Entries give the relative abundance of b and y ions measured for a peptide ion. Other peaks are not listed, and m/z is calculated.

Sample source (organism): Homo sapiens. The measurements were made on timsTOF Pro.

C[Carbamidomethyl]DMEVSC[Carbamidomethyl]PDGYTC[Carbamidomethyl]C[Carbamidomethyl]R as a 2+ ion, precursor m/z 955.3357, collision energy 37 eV
335.150=25.6 [y2]
407.105=57.4 [b3]
495.180=55.0 [y3]
536.148=71.3 [b4]
596.228=48.8 [y4]
635.216=63.6 [b5]
722.248=30.2 [b6]
759.291=39.5 [y5]
816.313=32.6 [y6]
882.279=24.8 [b7]
979.332=14.7 [b8]
1028.392=100.0 [y8]
1094.359=7.0 [b9]
1188.423=26.4 [y9]
1275.455=37.2 [y10]
1314.443=16.3 [b11]
1374.524=27.1 [y11]
1503.566=16.3 [y12]
1634.607=24.0 [y13]

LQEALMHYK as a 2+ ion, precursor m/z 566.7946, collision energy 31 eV
242.150=68.6 [b2]
310.176=100.0 [y2]
371.193=17.1 [b3]
442.230=42.8 [b4]
447.235=72.9 [y3]
578.276=32.9 [y4]
691.360=52.9 [y5]
762.397=70.0 [y6]
823.413=64.3 [b7]
891.439=57.1 [y7]

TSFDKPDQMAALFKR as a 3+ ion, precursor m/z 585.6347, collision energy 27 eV
540.287=23.2 [y9++]
563.366=74.8 [y4]
588.813=100.0 [y10++]
634.404=73.7 [y5]
652.861=71.6 [y11++]
705.441=70.5 [y6]
783.909=20.0 [y13++]
791.357=35.8 [b7]
919.416=25.3 [b8]
964.540=9.5 [y8]
1079.567=57.9 [y9]
1121.493=22.1 [b10]

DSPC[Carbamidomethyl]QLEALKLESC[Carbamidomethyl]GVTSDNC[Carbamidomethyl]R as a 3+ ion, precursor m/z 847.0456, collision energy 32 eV
534.714=19.1 [y9++]
564.219=47.8 [y4]
578.229=16.5 [y10++]
588.208=8.7 [b5]
651.252=77.4 [y5]
701.292=30.4 [b6]
736.359=35.6 [b13++]
752.299=53.0 [y6]
816.374=52.2 [b14++]
819.882=8.7 [y14++]
830.335=59.1 [b7]
844.885=45.2 [b15++]
855.401=72.2 [y15++]
894.419=33.9 [b16++]
908.389=8.7 [y8]
919.922=100.0 [y16++]
944.943=40.0 [b17++]
976.464=32.2 [y17++]
1014.456=48.7 [b9]
1040.494=32.2 [y18++]
1120.509=32.2 [y19++]
1155.452=7.8 [y10]
1169.035=16.5 [y20++]
1384.678=61.7 [b12]
1471.710=37.4 [b13]

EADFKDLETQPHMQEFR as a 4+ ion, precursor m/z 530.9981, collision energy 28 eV
322.187=65.4 [y2]
424.198=94.9 [y6++]
451.230=62.8 [y3]
472.724=88.5 [y7++]
536.753=79.5 [y8++]
579.289=73.1 [y4]
587.277=52.6 [y9++]
706.304=74.4 [b6]
710.329=97.4 [y5]
765.854=60.3 [y12++]
847.388=24.4 [y6]
944.441=100.0 [y7]
1072.499=38.5 [y8]

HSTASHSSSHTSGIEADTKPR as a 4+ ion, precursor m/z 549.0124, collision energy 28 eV
501.314=100.0 [y4]
560.742=71.4 [b11++]
616.341=37.5 [y5]
632.769=94.6 [b13++]
687.378=55.4 [y6]
753.832=35.7 [b15++]
986.527=23.2 [y9]

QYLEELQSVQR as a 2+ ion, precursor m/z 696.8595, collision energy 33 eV
292.129=74.1 [b2]
405.213=74.1 [b3]
489.278=53.1 [y4]
534.256=86.4 [b4]
617.337=100.0 [y5]
730.421=44.4 [y6]
859.463=53.1 [y7]
988.506=23.5 [y8]
1101.590=54.3 [y9]
1264.653=11.1 [y10]

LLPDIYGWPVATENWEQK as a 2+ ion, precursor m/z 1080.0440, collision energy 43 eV
324.228=71.2 [b3]
552.339=48.5 [b5]
590.293=39.4 [y4]
704.336=34.8 [y5]
715.403=15.1 [b6]
772.424=51.5 [b7]
958.503=39.4 [b8]
1005.464=72.7 [y8]
1104.532=57.6 [y9]
1201.585=100.0 [y10]
1225.662=13.6 [b11]
1387.664=33.3 [y11]
1444.686=53.0 [y12]
1607.749=77.3 [y13]

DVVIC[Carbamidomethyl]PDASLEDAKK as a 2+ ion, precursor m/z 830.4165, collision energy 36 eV
215.103=37.5 [b2]
314.171=82.8 [b3]
346.245=31.5 [y3]
427.255=34.9 [b4]
461.272=22.0 [y4]
587.286=45.7 [b5]
590.314=10.3 [y5]
703.398=9.1 [y6]
790.430=8.2 [y7]
861.468=15.1 [y8]
870.403=3.9 [b8]
976.495=24.1 [y9]
1073.547=100.0 [y10]
1199.561=18.5 [b11]
1233.578=38.8 [y11]
1346.662=34.9 [y12]
1445.730=26.7 [y13]

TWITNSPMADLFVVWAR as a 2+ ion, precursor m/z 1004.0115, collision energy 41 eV
288.134=67.6 [b2]
401.218=77.1 [b3]
432.235=41.9 [y3]
502.266=63.5 [b4]
531.304=66.2 [y4]
616.309=74.3 [b5]
630.372=79.7 [y5]
703.341=31.1 [b6]
890.525=100.0 [y7]
1005.552=62.2 [y8]
1076.589=55.4 [y9]
1304.682=44.6 [y11]
1377.651=16.2 [b12]
1391.714=86.5 [y12]
1505.757=39.2 [y13]
1606.805=48.7 [y14]